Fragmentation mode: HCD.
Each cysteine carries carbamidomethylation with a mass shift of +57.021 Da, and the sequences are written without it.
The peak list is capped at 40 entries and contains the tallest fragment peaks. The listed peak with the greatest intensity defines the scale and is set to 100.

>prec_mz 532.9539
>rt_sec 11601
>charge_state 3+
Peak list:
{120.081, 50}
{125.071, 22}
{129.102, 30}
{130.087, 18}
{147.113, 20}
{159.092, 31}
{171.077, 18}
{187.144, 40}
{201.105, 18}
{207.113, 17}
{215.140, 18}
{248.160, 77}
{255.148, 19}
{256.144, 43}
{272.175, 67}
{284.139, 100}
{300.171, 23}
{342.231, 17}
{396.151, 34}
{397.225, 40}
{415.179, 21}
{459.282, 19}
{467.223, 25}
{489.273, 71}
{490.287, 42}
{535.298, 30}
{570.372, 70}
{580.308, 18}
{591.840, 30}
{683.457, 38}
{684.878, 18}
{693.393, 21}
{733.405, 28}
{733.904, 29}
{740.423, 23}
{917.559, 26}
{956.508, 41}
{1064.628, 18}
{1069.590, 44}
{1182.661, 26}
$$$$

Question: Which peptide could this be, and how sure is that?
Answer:
- MPWILTDHILETK: very strong

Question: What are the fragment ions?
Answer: 147.11 (y1 +K), 248.16 (y2 +T), 490.29 (y4 +LE), 740.42 (y6 +HI), 956.51 (y8 +TD), 1069.59 (y9 +L), 535.30 (y9++), 1182.66 (y10 +I), 591.84 (y10++), 684.88 (y11++ +W), 733.41 (y12++ +P), 489.27 (y12+++), 415.18 (b3 +MPW), 129.10 (y1-H2O), 130.09 (y1-NH3), 201.11 (a2), 397.23 (PWI internal), 467.22 (LTDH internal), 159.09 (imm. W), 733.90 (y12++ iso1)